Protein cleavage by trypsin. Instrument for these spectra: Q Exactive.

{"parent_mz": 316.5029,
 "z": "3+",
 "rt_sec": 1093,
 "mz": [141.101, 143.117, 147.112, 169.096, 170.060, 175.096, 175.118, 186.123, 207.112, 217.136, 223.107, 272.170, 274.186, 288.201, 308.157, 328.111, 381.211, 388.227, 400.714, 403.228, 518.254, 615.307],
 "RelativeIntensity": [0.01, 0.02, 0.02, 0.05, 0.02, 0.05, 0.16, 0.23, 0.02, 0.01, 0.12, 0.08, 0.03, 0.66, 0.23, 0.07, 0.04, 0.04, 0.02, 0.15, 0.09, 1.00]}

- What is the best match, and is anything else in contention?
  1) FGKPDDLR (very strong, 99%)

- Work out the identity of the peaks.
  y5 = 615.307, y2 = 288.201, y5^2+ = 308.157, GK internal = 186.123, y1 = 175.118, y3 = 403.228, y4 = 518.254, PDD internal = 328.111, y7^2+ = 400.714, b4-NH3^2+ = 207.112

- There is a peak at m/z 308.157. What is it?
  The m/z 308.157 peak is y5^2+, meaning the last 5 residues (PDDLR), charge 2+.

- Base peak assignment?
  Ion y5 is the peak at m/z 615.307: the last 5 residues (PDDLR), charge 1+.